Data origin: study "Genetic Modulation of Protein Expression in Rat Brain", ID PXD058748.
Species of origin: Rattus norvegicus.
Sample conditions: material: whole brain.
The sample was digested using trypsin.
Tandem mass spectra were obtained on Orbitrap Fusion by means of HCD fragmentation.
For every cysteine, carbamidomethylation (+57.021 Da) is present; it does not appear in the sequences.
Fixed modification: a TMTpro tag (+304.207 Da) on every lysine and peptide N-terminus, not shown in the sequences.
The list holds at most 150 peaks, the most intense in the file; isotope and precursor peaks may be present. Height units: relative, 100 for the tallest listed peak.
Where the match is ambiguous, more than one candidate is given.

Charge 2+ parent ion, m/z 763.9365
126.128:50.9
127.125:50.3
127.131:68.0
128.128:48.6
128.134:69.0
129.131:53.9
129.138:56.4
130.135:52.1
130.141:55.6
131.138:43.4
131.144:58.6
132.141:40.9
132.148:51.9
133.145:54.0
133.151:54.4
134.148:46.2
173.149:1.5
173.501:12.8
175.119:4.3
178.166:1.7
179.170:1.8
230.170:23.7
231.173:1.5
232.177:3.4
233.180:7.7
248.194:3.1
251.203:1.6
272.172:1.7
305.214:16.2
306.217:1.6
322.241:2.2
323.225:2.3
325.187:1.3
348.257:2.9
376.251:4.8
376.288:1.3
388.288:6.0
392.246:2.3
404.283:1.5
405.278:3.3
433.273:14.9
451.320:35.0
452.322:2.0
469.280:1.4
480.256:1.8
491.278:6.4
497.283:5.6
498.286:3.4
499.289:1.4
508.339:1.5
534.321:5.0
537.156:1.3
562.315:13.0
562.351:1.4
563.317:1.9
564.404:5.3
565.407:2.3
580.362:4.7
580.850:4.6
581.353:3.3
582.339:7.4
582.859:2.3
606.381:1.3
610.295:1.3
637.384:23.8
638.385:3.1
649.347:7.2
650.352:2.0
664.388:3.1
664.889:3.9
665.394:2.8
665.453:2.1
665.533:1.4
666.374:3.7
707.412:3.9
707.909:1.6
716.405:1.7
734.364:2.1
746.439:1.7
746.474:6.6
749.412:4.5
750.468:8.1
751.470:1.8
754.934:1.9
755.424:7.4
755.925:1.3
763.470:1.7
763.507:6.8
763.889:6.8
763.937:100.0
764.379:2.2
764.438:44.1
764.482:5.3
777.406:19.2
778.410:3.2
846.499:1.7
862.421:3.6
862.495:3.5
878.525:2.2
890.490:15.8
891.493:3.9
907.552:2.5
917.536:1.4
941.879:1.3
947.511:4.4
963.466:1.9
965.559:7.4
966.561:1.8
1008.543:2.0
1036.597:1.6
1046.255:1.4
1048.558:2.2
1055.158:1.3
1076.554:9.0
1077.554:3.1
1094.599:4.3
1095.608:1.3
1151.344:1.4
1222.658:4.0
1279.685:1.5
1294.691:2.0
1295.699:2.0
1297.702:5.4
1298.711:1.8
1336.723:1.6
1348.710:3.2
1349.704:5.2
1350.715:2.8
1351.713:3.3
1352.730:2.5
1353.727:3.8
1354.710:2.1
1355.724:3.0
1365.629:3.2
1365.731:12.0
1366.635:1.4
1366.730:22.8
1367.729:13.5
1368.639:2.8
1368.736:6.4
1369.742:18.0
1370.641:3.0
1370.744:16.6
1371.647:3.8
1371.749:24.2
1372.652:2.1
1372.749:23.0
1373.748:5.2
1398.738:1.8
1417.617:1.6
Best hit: QESQLGEK [firm, 99%]
Modified residues: only the fixed ones
Calculated monoisotopic mass: 1525.8597 Da
Explained intensity: 75%
Cleavages seen: 7 of 7
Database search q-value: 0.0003
Residues whose order the peaks leave open: none
Matched peaks:
451.320 → y1+
580.362 → y2+
637.384 → y3+
750.468 → y4+
878.525 → y5+
965.559 → y6+
1094.599 → y7+
433.273 → b1+
562.315 → b2+
649.347 → b3+
777.406 → b4+
890.490 → b5+
947.511 → b6+
1076.554 → b7+
562.351 → y2-H2O+
405.278 → a1+
534.321 → a2+
749.412 → a4+
862.495 → a5+
1048.558 → a7+
754.934 → precursor-H2O++
755.424 → precursor-NH3++
763.937 → precursor++
305.214 → whole tag
126.128 → tag reporter
127.125 → tag reporter
127.131 → tag reporter
128.128 → tag reporter
128.134 → tag reporter
129.131 → tag reporter
129.138 → tag reporter
130.135 → tag reporter
130.141 → tag reporter
131.138 → tag reporter
131.144 → tag reporter
132.141 → tag reporter
132.148 → tag reporter
133.145 → tag reporter
133.151 → tag reporter
134.148 → tag reporter
306.217 → whole tag iso1
452.322 → y1+ iso1
563.317 → b2+ iso1
638.385 → y3+ iso1
650.352 → b3+ iso1
751.470 → y4+ iso1
755.925 → precursor-NH3++ iso1
764.438 → precursor++ iso1
778.410 → b4+ iso1
891.493 → b5+ iso1
966.561 → y6+ iso1
1077.554 → b7+ iso1
1095.608 → y7+ iso1